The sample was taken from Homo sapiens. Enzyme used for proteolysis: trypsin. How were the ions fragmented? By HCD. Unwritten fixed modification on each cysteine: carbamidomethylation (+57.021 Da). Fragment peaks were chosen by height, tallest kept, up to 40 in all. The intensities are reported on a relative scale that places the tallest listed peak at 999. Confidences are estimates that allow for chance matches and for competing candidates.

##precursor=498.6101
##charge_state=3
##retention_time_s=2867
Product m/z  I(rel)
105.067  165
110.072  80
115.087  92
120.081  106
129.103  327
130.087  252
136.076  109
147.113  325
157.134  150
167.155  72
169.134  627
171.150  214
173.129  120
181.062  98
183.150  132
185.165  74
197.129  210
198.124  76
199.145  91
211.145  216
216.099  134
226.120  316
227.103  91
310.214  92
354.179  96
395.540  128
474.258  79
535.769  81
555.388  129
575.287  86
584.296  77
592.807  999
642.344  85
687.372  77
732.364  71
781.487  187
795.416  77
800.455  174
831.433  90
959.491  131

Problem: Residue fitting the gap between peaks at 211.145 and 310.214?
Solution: The step is 99.069; valine (V) has residue mass 99.068 and matches it.

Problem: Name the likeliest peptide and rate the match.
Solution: IPVPQQVARDQDK
Confidence: 0.99

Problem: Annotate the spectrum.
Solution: y1-H2O 129.103, y1-NH3 130.087, y1 147.113, a2 183.150, b2 211.145, b3 310.214, int PQQ 354.179, y10³⁺ 395.540, y9-NH3²⁺ 535.769, y10-NH3²⁺ 584.296, y10²⁺ 592.807, y11²⁺ 642.344, y6 732.364, y7 831.433, y8 959.491